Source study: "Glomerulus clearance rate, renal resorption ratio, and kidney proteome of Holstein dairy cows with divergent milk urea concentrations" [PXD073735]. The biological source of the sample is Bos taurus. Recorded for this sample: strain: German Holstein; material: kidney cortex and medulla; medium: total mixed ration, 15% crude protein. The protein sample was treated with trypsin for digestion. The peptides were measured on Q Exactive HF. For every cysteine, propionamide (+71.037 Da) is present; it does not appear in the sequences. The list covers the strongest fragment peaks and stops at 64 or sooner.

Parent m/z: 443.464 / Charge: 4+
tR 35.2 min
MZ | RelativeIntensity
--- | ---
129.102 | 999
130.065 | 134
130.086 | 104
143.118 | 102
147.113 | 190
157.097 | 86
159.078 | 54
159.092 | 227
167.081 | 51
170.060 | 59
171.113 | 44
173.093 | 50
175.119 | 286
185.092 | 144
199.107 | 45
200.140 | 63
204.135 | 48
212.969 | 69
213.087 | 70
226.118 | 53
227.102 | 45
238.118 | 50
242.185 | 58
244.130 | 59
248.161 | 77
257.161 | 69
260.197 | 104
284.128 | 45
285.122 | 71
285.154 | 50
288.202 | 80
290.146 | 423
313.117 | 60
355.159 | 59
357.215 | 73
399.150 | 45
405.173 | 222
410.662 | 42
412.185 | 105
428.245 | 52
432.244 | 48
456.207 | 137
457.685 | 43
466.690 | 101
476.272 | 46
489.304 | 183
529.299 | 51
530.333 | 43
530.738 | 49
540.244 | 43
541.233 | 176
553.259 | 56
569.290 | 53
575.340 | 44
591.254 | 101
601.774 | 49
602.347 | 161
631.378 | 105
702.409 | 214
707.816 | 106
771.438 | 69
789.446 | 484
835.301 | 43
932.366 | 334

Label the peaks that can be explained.
175.12 -> y1; 290.15 -> y2; 405.17 -> y3; 591.25 -> y4; 932.37 -> y7; 466.69 -> y7++; 530.74 -> y8++; 601.77 -> y10++; 707.82 -> y12++; 553.26 -> y14+++; 242.19 -> b2; 357.22 -> b3; 569.29 -> b5; 285.15 -> b5++; 457.69 -> y7-H2O++; 355.16 -> internal-PDAA; 399.15 -> internal-DPDA; 456.21 -> internal-KDPD; 159.09 -> W immonium

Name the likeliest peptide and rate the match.
1. IKDPDAAKPEDWDDR 0.99

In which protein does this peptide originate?
Calreticulin (CALR, P52193), residues 208 to 222.

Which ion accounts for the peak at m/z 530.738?
The peak at m/z 530.738 is the ion y8++, which here means the last 8 residues (KPEDWDDR), charge 2+.